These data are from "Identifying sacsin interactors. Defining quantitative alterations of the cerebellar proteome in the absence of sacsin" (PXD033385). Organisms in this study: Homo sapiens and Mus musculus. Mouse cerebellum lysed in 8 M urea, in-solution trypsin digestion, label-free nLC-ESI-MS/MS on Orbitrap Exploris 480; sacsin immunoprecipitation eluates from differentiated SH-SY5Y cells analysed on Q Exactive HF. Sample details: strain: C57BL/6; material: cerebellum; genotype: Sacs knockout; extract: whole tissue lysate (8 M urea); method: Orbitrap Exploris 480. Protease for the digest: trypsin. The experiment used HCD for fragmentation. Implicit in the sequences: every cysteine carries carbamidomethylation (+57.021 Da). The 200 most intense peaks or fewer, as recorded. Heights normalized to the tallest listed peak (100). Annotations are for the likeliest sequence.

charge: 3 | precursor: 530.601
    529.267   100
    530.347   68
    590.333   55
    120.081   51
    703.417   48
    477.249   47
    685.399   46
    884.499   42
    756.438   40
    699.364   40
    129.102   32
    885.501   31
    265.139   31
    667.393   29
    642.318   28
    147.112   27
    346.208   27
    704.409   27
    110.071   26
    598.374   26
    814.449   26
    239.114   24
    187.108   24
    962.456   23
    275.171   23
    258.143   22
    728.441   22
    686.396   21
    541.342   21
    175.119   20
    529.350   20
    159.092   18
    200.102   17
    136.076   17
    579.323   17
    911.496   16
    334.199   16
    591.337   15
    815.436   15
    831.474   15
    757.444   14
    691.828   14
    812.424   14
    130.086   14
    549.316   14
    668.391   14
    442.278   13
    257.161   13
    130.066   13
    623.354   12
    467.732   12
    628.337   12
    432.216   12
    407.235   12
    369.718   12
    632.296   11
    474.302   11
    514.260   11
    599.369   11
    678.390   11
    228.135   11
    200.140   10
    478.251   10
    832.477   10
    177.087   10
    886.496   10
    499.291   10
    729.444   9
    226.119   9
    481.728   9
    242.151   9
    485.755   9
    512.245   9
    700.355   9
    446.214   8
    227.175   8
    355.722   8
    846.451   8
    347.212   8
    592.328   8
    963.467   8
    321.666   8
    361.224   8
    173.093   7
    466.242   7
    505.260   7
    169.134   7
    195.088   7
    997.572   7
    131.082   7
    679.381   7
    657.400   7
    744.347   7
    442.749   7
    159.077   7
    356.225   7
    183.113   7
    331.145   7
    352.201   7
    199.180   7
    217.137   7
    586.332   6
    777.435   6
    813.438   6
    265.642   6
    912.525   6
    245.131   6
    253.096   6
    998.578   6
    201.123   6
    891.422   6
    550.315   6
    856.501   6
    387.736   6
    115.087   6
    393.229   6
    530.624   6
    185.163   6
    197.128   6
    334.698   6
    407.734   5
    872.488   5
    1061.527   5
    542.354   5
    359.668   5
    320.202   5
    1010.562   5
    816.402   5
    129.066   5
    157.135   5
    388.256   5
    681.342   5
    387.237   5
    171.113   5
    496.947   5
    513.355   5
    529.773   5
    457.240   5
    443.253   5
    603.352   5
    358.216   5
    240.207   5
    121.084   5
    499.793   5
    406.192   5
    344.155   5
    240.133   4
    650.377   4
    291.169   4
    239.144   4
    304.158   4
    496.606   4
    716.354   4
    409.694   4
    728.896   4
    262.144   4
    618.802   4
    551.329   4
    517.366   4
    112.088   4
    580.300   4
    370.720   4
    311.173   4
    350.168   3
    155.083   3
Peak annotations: y1 +R (175.119), y2 +E (304.158), y3 +Q (432.216), y4 2+ +P (265.139), y5 +V (628.337), y7 +FA (846.451), b5 (744.347), b6 +F (891.422), b6 2+ (446.214), b7 +A (962.456), b7 2+ (481.728), b8 +V (1061.527), y4-NH3 (512.245), a5 (716.354), immonium H (110.071), immonium R-NH3 (112.088), immonium F (120.081), immonium Y (136.076), immonium W (159.092), immonium F isotope (121.084), y4 2+ isotope (265.642), b7 isotope (963.467)
Sequence: KHEYWFAVPQER - 99%
Chemical formula: C75H104N20O19
Calculated mass: 1588.7787 Da
Probably mixed in: IRTAVGSAQLLMAQK (3+, m/z 529.64): y1 (147.112), y2 (275.171), y3 (346.208), b4 (442.278), y4 (477.249), b5 (541.342), y5 (590.333), b7 (685.399), y6 (703.417), b8 (756.438), y7 (831.474), b9 (884.499)